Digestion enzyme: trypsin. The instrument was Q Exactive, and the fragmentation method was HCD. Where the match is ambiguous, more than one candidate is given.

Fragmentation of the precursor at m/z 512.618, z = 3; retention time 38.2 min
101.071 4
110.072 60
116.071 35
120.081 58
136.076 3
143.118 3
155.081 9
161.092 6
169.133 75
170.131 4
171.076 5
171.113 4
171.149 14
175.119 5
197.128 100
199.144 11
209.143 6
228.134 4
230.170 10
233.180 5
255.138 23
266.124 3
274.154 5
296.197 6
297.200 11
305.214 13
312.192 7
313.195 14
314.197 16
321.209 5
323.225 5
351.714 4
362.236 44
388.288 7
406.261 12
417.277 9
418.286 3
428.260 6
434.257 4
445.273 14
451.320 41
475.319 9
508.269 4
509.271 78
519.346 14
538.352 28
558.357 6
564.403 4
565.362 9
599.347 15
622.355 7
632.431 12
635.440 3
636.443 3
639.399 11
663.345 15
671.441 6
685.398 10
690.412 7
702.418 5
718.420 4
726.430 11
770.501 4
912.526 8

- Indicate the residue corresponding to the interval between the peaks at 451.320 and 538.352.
  It works out to 87.032, which fits serine (S) (residue mass 87.032).

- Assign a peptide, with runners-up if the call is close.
  [TMTpro]-GM[Oxidation]PGFSTSK[TMTpro]
Conf.: near certain
Lower-ranked matches: none close

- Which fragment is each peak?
  509.271 [b2] | 120.081 [Imm-F] | 362.236 [b1] | 451.320 [y1] | 538.352 [y2] | 663.345 [b4] | 599.347 [b4-64] | 445.273 [b2-64] | 305.214 [tag ion] | 639.399 [y3] | 726.430 [y4]

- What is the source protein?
  Isovaleryl-CoA dehydrogenase, mitochondrial (IVD, P26440), residues 233 to 241.

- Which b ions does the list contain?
  b1, b2 and b4.

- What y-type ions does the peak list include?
  y1, y2, y3 and y4.

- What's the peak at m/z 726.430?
  The signal at m/z 726.430 corresponds to y4, namely the last 4 residues (STSK), charge 1+.